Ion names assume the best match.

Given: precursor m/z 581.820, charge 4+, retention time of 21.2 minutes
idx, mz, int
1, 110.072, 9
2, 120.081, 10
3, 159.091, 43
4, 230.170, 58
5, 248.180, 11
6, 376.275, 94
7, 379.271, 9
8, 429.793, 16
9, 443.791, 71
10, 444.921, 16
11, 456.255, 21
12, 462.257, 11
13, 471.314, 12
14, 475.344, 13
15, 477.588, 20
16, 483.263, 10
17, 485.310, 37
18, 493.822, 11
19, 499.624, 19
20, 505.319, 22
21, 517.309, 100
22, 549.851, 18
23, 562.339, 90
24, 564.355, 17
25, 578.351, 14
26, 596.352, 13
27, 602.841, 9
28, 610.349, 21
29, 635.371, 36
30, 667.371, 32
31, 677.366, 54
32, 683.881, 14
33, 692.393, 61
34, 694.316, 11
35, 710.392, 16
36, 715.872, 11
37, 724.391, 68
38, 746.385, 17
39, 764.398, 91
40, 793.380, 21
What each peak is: y1 +K[TMT6plex] (376.275), y2 +E (505.319), y3 +G (562.339), y4 +D (677.366), y5 +S (764.398), b3²⁺ +[TMT6plex]-K[TMT6plex]LG (379.271), b4²⁺ +E (443.791), b5²⁺ +M[Oxidation] (517.309), b6²⁺ +W (610.349), b7²⁺ +N (667.371), b8²⁺ +N (724.391), y5-H2O (746.385), b8-NH3²⁺ (715.872), immonium W (159.091), whole tag (230.170)
Proposed sequence: [TMT6plex]-K[TMT6plex]LGEM[Oxidation]WNNLSDGEK[TMT6plex] 99%
Formula: C93[13C]12H169N22[15N]3O31S | Calculated monoisotopic mass: 2323.2451 Da | Matched intensity: 64% | Bonds covered: 11 of 13 | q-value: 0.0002 | From protein: High mobility group protein B3 (HMGB3, P40618) | Residues: 126-139 | Organism: Gallus gallus

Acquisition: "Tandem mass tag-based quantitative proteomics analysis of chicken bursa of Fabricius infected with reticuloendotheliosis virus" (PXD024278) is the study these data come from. Organism(s): Gallus gallus. Recorded for this sample: strain: specific-pathogen-free chicken; material: bursa of Fabricius; fraction: 5. The proteins underwent trypsin digestion. Mass spectrometer Q Exactive Plus, fragmentation HCD.